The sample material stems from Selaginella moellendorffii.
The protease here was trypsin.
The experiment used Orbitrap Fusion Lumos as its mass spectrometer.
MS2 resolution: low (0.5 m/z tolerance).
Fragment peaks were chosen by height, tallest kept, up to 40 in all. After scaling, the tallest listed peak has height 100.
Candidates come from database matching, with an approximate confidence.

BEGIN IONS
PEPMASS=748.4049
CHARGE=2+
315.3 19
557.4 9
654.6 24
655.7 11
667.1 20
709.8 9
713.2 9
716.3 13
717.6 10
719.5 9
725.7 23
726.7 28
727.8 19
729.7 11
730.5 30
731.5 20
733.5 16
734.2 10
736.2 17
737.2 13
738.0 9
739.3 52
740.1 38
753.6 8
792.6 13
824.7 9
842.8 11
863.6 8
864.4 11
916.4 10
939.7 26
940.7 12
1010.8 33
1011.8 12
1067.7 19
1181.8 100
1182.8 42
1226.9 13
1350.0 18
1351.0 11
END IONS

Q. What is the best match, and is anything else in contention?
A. RIPTGEVWAGNPAK [near certain, 99%]

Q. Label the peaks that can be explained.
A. 315.3 -> y3, 557.4 -> y6, 842.8 -> y8, 1226.9 -> y12, 654.6 -> b6, 753.6 -> b7, 939.7 -> b8, 1010.8 -> b9, 1067.7 -> b10, 1181.8 -> b11, 1350.0 -> b13, 824.7 -> y8-18, 739.3 -> precursor-18^2+, 655.7 -> b6 iso1, 940.7 -> b8 iso1, 1011.8 -> b9 iso1, 1182.8 -> b11 iso1, 1351.0 -> b13 iso1

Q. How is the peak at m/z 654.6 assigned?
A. m/z 654.6 is identified as b6, representing the first 6 residues (RIPTGE), charge 1+.

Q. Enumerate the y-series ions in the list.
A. y3, y6, y8 and y12.

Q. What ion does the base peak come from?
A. m/z 1181.8 = b11; the first 11 residues (RIPTGEVWAGN), charge 1+.